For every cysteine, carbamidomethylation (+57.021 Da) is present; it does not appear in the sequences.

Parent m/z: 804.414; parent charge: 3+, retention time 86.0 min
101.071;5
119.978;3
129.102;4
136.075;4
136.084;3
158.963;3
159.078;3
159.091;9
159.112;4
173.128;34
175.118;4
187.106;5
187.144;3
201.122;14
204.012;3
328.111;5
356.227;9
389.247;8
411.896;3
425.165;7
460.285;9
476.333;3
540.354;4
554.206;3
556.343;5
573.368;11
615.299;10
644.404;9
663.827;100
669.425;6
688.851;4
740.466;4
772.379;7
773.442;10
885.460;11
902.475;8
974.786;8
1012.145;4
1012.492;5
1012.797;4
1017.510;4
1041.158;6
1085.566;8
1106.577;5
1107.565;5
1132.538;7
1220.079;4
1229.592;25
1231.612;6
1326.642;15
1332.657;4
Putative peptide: TVLK[+114.0429]LASEEPPDDEEALATIR, probability 99%
Mods: a diglycine remnant of ubiquitin on K4
Share of listed intensity explained: 72%
Bond coverage: 14 of 20
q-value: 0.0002
Source protein: Ataxin-10 (ATXN10, Q9UBB4)
Location: 285-305
Order taken from the database: T1-V2, L3-K4, S7-E9, D13-E14, T19-I20
Interpreted peaks: 175.12 y1 +R, 389.25 y3 +TI, 460.29 y4 +A, 573.37 y5 +L, 644.40 y6 +A, 773.44 y7 +E, 1017.51 y9 +DE, 1132.54 y10 +D, 1229.59 y11 +P, 615.30 y11++, 1326.64 y12 +P, 663.83 y12++, 201.12 b2 +TV, 556.34 b4 +LK[+114.0429], 669.43 b5 +L, 740.47 b6 +A, 1085.57 b9 +SEE, 885.46 y8-NH3, 688.85 b12-H2O++, 173.13 a2, 328.11 PDD internal, 356.23 LK[+114.0429] internal, 425.17 PPDD internal, 554.21 PPDDE internal

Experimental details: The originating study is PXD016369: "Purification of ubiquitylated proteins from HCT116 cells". Sample from Homo sapiens. Sample details: strain: HCT116; material: cells; health: colon carcinoma; treatment: untreated; dose: 0 M; time: 0 min; extract: di-Gly peptide enrichment of TUBE-captured ubiquitylated proteins. Peptides were generated by digestion with trypsin. Recorded on Q Exactive.